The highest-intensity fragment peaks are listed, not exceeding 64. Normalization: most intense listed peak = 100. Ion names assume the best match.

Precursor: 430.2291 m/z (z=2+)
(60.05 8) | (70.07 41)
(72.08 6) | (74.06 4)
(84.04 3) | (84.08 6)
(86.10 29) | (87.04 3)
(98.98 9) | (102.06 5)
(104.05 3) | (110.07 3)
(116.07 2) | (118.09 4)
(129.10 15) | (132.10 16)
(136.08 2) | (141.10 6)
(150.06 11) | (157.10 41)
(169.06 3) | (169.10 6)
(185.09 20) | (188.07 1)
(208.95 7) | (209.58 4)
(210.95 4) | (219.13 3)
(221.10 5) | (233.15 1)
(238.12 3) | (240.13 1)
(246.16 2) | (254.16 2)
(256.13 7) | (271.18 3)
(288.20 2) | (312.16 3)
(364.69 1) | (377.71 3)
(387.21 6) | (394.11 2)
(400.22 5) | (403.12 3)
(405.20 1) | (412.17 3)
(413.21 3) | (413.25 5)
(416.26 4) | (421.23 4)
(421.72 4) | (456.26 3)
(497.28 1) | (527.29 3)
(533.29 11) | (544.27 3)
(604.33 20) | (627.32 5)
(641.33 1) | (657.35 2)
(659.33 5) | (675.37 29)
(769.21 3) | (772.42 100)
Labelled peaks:
m/z 132.10: y1 +L
m/z 219.13: y2 +S
m/z 405.20: y4 +EG
m/z 533.29: y5 +K
m/z 604.33: y6 +A
m/z 675.37: y7 +A
m/z 772.42: y8 +P
m/z 185.09: b2 +SP
m/z 256.13: b3 +A
m/z 641.33: b7
m/z 364.69: b8++ +S
m/z 657.35: y7-H2O
m/z 377.71: y8-H2O++
m/z 238.12: b3-H2O
m/z 312.16: b7-H2O++
m/z 60.05: a1
m/z 157.10: a2
m/z 421.23: precursor-H2O++
m/z 141.10: internal PA-CO
m/z 169.10: internal PA
m/z 240.13: internal PAA
m/z 271.18: internal AAK
m/z 400.22: internal AAKE
m/z 70.07: P immonium
m/z 84.04: E-H2O immonium
m/z 84.08: K-NH3 immonium
m/z 86.10: L/I immonium
m/z 102.06: E immonium
m/z 421.72: precursor-H2O++ isotope
Match: SPAAKEGSL
Assignment confidence: 99%
Other possibilities: none
Monoisotopic mass: 858.4447 Da
Mass error: -1.2 ppm
Intensity explained: 73%
Backbone bonds with an ion: 7 of 8
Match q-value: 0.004
Protein: Disks large homolog 5 (DLG5, Q8TDM6)
Position in protein: 747-755
Organism: Homo sapiens

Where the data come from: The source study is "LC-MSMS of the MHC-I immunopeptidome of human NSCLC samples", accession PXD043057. Species sampled: Homo sapiens. Frozen tumor tissue homogenized in CHAPS lysis buffer; MHC I complexes immunoprecipitated with W6/32 antibody beads, acid-eluted, peptides desalted on C18 stage tips; label-free nanoLC-MS/MS (C18, positive mode) on Q Exactive HF or Orbitrap Exploris 480. The analysis was done without digesting the sample with a protease.